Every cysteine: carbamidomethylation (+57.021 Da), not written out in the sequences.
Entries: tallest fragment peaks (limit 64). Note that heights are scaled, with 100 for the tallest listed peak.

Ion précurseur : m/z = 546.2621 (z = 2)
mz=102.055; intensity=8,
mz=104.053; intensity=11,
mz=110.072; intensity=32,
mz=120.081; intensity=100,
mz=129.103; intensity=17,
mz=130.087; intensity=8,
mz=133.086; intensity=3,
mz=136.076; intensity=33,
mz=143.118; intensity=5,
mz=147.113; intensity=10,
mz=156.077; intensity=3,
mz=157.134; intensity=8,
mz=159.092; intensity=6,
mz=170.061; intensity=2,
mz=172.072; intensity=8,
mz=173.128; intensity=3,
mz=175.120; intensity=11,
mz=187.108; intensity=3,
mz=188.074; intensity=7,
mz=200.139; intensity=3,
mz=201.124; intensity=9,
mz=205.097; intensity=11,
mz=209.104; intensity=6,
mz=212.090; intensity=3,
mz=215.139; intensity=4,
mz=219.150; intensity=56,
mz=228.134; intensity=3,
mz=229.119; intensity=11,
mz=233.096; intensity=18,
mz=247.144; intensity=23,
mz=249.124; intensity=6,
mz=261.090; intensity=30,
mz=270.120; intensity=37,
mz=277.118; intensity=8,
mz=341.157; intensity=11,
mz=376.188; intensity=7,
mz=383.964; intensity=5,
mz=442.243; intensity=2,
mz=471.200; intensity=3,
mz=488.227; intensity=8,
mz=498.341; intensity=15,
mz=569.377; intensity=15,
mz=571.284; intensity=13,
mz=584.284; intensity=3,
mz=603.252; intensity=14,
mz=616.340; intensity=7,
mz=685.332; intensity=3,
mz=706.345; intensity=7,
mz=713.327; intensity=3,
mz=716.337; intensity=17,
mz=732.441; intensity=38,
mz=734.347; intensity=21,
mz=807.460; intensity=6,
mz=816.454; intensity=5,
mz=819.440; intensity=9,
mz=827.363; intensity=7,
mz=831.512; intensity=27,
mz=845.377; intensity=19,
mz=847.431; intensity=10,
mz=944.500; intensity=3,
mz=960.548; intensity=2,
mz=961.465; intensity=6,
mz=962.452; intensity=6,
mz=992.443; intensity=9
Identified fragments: 270.120 (y2); 341.157 (y3); 488.227 (y4); 603.252 (y5); 716.337 (y6); 845.377 (y7); 992.443 (y8); 247.144 (b2); 376.188 (b3); 471.200 (y4-NH3); 827.363 (y7-H2O); 219.150 (a2); 201.124 (int(ID-CO)); 209.104 (int(AH)); 229.119 (int(ID)); 249.124 (int(FE-CO)); 277.118 (int(FE)); 102.055 (immonium E); 110.072 (immonium H); 120.081 (immonium F)
Interpretation: VFEIDFAHN
Conf.: 0.99
Elemental formula: C51H70N12O15
Monoisotopic mass: 1090.5084 Da
Precursor error: +1.2 ppm
Intensity explained: 49%
Bonds covered: 7 of 8
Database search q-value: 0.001
Protein: Acetyl-CoA carboxylase, putative (Tb08.10K10.720, Q57YR7)
Precursor neutral mass: 1090.510 Da

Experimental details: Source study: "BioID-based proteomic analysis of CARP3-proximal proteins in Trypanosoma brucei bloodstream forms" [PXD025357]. The material is from Trypanosoma brucei. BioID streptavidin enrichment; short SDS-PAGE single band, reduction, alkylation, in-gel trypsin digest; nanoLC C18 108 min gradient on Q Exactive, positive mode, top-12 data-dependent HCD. The sample: material: cells; time: bloodstream form. Enzyme used for proteolysis: trypsin. Spectra were acquired on Q Exactive. Multiply charged fragments may be listed at their singly charged m/z, since the data were charge-deconvoluted.